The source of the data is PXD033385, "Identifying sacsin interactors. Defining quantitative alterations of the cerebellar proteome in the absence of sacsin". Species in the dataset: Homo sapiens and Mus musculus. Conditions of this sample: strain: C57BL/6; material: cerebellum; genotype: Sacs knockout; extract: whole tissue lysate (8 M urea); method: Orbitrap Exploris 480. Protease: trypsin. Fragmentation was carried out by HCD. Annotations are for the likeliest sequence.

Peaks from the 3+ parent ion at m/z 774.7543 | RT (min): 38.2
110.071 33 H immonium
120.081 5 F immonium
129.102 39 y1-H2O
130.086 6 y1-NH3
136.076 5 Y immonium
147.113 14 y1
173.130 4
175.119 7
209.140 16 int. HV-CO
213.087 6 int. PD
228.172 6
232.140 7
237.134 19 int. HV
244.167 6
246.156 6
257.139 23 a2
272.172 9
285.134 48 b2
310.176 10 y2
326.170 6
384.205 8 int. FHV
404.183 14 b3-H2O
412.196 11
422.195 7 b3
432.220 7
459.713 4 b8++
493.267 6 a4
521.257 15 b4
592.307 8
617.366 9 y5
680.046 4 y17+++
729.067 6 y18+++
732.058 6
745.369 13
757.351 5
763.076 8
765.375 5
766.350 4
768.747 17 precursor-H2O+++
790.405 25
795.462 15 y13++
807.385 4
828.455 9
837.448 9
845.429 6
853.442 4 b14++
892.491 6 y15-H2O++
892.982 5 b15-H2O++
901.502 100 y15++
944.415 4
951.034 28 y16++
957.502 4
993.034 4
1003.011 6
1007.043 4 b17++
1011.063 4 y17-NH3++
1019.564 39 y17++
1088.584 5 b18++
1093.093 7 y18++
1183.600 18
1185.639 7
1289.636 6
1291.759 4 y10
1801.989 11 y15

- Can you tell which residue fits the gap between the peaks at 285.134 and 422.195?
  The spacing comes out at 137.061. That corresponds to histidine (H), residue mass 137.059.

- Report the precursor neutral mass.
  Multiplying (m/z − 1.00728) by 3 gives a neutral mass of 2321.241 Da.

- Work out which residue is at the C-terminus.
  It is lysine (K).

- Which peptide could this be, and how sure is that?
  {"HFHVPDQGINIYRKPPIYK": 0.99}